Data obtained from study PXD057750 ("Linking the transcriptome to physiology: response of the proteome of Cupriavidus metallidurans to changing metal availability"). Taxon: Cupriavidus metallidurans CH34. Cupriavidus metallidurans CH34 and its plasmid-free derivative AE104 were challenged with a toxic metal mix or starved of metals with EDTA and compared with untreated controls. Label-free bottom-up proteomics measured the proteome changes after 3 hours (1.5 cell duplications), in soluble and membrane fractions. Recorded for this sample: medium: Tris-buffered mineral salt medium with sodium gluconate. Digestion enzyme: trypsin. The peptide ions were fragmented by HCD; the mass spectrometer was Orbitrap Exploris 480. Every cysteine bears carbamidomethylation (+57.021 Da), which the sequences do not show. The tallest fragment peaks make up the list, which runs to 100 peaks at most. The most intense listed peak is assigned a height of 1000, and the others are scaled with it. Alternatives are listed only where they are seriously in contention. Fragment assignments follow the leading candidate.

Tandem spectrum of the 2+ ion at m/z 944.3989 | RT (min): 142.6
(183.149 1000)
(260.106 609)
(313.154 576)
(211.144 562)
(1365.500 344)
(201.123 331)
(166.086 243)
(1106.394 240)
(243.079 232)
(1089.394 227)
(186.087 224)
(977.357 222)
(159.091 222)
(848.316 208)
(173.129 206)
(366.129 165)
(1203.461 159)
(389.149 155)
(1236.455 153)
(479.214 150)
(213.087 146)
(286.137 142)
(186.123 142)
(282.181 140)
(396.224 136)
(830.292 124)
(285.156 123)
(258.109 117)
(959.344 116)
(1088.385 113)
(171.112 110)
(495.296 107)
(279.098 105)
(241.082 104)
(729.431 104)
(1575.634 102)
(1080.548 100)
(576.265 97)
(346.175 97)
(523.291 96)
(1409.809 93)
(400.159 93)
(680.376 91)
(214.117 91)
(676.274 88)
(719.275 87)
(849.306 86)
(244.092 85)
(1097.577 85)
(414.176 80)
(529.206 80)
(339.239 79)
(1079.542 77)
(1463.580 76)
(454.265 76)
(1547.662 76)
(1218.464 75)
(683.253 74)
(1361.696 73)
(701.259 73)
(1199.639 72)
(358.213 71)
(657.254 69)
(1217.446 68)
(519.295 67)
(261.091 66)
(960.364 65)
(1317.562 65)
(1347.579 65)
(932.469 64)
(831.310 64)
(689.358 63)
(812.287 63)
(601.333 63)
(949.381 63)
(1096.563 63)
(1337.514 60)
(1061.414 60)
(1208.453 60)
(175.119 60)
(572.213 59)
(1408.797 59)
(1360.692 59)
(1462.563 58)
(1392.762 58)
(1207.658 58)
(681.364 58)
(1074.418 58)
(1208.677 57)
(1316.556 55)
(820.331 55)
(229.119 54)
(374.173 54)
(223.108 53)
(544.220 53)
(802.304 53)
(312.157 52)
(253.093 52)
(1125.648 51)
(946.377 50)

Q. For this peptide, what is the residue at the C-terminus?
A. That is phenylalanine (F).

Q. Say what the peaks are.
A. [(166.086, "y1+ +F"), (313.154, "y2+ +F"), (523.291, "y4+ +PI"), (260.106, "b2+ +MQ"), (389.149, "b3+ +E"), (1089.394, "b9+"), (1236.455, "b10+ +F"), (1365.500, "b11+ +E"), (683.253, "b11++"), (1462.563, "b12+ +P"), (1575.634, "b13+ +I"), (243.079, "b2-NH3+"), (1337.514, "a11+"), (358.213, "int(PIF)"), (374.173, "int(FEP)"), (400.159, "int(FDH)"), (414.176, "int(HFE)"), (529.206, "int(DHFE)")]

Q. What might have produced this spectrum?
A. MQEEGDFDHFEPIFF 99%

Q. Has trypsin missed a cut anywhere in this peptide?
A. Missed cleavages: none.

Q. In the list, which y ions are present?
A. y1, y2 and y4.

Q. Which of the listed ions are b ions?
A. b2, b3, b9, b10, b11, b12 and b13.